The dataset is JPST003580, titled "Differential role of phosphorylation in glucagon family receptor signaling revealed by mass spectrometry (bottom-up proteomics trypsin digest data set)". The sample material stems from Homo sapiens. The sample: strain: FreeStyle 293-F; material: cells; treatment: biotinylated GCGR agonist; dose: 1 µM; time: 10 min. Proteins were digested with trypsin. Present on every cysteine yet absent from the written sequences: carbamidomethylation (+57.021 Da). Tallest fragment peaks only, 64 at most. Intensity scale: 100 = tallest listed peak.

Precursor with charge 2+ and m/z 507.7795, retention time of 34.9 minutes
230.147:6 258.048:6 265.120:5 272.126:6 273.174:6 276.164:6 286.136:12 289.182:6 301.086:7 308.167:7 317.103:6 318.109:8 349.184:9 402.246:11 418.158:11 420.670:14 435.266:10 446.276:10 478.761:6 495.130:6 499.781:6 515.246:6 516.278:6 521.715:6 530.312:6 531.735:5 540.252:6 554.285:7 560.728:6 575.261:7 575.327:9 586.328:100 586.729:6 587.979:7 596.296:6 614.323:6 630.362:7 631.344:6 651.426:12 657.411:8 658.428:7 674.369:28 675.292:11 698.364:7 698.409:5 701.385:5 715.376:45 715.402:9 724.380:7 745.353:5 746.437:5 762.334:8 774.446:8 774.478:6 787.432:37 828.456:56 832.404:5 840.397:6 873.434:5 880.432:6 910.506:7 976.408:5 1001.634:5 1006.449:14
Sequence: SVLEGSGLPR
Match confidence: 0.90
PTMs: none | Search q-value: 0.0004 | Protein: Tudor domain-containing protein 3 (TDRD3, Q9H7E2) | Organism: Homo sapiens | Stretches of unproven order: S1-V2, G5-R10
Matched peaks:
- 586.328: y6+
- 715.376: y7+ +E
- 828.456: y8+ +L
- 349.184: y7-H2O++
- 910.506: y9-NH3+